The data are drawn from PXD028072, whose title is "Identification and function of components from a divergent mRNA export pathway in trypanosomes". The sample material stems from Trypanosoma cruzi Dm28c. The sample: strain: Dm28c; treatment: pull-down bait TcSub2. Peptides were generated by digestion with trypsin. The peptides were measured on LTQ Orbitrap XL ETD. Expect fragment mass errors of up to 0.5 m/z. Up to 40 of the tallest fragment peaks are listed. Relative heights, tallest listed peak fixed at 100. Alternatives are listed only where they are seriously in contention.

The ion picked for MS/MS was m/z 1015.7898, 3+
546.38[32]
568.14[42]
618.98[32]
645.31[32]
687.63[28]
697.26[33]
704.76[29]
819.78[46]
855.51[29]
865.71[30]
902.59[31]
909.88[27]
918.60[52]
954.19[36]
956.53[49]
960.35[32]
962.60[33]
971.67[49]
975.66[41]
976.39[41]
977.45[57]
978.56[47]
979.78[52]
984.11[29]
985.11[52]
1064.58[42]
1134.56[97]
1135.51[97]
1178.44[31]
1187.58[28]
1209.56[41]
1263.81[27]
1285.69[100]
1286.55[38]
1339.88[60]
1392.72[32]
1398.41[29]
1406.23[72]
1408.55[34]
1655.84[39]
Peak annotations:
m/z 1134.56: y9
m/z 977.45: b9
m/z 956.53: b17 2+
m/z 819.78: y13 2+
m/z 1209.56: b11
m/z 1408.55: b13
m/z 645.31: y5
m/z 546.38: y4
m/z 704.76: b13 2+
m/z 1263.81: y10
m/z 909.88: y15-H2O 2+
Candidate: AAVDEDYNVTMQAFVQEPNDYVQDQR, probability 0.90
Modifications: none
Molecular formula: C130H193N35O48S
Intensity explained: 27%
Cleavages seen: 7 of 25
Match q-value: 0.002
From protein: Retrotransposon hot spot (RHS) protein (TCDM_02054, V5BNA2)
Protein positions: 140-165
Taxon: Trypanosoma cruzi